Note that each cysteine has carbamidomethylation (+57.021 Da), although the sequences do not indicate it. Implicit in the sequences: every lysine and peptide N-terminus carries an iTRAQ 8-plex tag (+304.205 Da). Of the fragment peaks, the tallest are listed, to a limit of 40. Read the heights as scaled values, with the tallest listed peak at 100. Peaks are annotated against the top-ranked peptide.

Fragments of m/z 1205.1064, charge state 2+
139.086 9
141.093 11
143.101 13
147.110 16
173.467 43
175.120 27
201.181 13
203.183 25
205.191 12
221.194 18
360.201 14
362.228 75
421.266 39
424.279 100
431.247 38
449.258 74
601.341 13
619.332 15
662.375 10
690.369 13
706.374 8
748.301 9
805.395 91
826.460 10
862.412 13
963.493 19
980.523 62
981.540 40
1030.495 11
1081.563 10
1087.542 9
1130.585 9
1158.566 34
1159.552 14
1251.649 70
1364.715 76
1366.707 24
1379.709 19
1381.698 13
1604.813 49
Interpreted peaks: 805.395 = b6, 362.228 = b1, 449.258 = b2, 1251.649 = y13, 980.523 = y10, 1604.813 = y18, 421.266 = a2, 1158.566 = b11, 175.120 = y1, 1379.709 = y15, 963.493 = y10-NH3, 619.332 = b4, 360.201 = y3, 862.412 = b7, 690.369 = b5, 601.341 = y6, 1030.495 = b9, 662.375 = a5, 1081.563 = y11, 826.460 = y8, 1087.542 = b10
What it could be:
- GSP(+15.99)GADGPAGAP(+15.99)GTPGPQGIAGQR 75%
Precursor neutral mass: 2408.198 Da

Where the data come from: Organism(s): Sus scrofa domesticus. Recorded for this sample: run type: fraction series; strain: Duroc x Landrace x Large White crossbred; material: longissimus dorsi skeletal muscle; multiplexed diets: control (1.31% lysine), lysine deficiency (0.83% lysine), lysine rescue, pooled reference; fraction: 12. Protease: trypsin. The peptide ions were fragmented by HCD; the mass spectrometer was Orbitrap Fusion.